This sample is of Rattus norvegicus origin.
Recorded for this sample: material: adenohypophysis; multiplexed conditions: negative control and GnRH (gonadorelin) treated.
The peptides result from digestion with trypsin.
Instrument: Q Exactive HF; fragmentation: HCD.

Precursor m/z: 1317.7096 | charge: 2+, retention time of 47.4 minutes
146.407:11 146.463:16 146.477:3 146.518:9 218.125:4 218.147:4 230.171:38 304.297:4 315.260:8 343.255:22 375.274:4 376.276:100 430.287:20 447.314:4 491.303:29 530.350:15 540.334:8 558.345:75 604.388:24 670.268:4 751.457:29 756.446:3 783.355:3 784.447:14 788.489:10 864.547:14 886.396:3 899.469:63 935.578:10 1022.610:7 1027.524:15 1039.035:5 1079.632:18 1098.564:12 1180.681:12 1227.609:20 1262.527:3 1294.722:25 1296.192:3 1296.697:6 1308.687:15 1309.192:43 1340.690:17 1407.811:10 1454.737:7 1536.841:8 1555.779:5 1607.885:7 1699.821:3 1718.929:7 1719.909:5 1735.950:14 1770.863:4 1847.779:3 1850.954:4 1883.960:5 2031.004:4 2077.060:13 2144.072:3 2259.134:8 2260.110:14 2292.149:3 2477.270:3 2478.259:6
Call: (+229.16)-LSQPEDQAEINTGSALFIDK(+229.16)
Probability correct: 99%
Monoisotopic mass: 2633.3954 Da | Mass error: +3.5 ppm | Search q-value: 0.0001 | Residues whose order the peaks leave open: P4-E5
Explained peaks:
- 230.171: cleaved tag
- 315.260: a1
- 343.255: b1
- 376.276: y1
- 430.287: b2
- 491.303: y2
- 530.350: a3
- 540.334: b3-H2O
- 558.345: b3
- 604.388: y3
- 670.268: int. PEDQAE
- 751.457: y4
- 756.446: a5
- 784.447: b5
- 864.547: y5
- 899.469: b6
- 935.578: y6
- 1022.610: y7
- 1027.524: b7
- 1039.035: y17²⁺
- 1079.632: y8
- 1098.564: b8
- 1180.681: y9
- 1227.609: b9
- 1294.722: y10
- 1308.687: prec-H2O²⁺
- 1309.192: prec-NH3²⁺
- 1340.690: b10
- 1407.811: y11
- 1454.737: b11
- 1536.841: y12
- 1555.779: b12
- 1607.885: y13
- 1699.821: b14
- 1718.929: y14-NH3
- 1735.950: y14
- 1770.863: b15
- 1850.954: y15
- 1883.960: b16
- 2031.004: b17
- 2077.060: y17
- 2259.134: b19
- 2292.149: y19